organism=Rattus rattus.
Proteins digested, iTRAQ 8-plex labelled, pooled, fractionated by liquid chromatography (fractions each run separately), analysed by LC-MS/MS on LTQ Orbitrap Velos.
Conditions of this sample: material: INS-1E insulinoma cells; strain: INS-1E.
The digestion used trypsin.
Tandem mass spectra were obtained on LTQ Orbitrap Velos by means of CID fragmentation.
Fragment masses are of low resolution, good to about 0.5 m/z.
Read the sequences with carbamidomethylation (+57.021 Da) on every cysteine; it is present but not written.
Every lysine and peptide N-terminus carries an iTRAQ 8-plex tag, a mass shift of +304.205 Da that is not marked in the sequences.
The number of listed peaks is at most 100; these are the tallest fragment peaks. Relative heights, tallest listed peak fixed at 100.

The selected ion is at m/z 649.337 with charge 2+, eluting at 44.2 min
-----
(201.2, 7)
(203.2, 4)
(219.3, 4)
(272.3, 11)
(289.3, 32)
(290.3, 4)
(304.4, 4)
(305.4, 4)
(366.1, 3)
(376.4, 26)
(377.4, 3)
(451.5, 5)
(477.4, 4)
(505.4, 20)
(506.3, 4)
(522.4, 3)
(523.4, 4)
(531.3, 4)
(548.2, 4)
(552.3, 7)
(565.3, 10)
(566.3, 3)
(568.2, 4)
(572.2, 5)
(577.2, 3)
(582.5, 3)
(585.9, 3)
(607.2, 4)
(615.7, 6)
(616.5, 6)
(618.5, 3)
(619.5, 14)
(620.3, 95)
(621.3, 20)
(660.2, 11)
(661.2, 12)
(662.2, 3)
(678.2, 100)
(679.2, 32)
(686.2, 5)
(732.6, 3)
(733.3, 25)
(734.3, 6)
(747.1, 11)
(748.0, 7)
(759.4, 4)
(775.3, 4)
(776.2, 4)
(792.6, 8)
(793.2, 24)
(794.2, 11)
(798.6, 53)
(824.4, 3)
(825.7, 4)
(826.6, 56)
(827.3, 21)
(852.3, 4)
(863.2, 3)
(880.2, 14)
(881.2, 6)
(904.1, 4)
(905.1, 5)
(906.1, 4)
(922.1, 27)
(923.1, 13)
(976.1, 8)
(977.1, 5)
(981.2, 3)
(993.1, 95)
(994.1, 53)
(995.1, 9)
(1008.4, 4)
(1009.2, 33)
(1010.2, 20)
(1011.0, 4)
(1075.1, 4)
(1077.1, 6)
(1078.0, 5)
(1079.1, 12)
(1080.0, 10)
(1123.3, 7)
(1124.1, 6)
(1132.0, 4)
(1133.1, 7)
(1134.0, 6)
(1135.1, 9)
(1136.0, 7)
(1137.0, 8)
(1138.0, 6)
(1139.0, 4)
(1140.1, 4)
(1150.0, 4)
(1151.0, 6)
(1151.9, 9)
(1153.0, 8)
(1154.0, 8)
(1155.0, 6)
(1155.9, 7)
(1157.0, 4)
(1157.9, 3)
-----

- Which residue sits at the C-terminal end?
  Arginine, symbol R.

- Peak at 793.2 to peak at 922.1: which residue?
  Between the peaks lies a gap of 128.9, matching glutamate (E), for which the residue mass is 129.0.

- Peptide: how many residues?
  Its length is 8 residues.

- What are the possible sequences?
  AEDLFENR - 0.99

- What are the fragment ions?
  289.3 [y2+]; 376.4 [b1+]; 377.4 [b1+ isotope]; 505.4 [b2+]; 506.3 [b2+ isotope]; 548.2 [y4-NH3+]; 565.3 [y4+]; 566.3 [y4+ isotope]; 620.3 [b3+]; 621.3 [b3+ isotope]; 660.2 [y5-H2O+]; 661.2 [y5-NH3+]; 662.2 [y5-NH3+ isotope]; 678.2 [y5+]; 679.2 [y5+ isotope]; 733.3 [b4+]; 734.3 [b4+ isotope]; 775.3 [y6-H2O+]; 776.2 [y6-NH3+]; 793.2 [y6+]; 794.2 [y6+ isotope]; 880.2 [b5+]; 881.2 [b5+ isotope]; 922.1 [y7+]; 923.1 [y7+ isotope]; 1009.2 [b6+]; 1010.2 [b6+ isotope]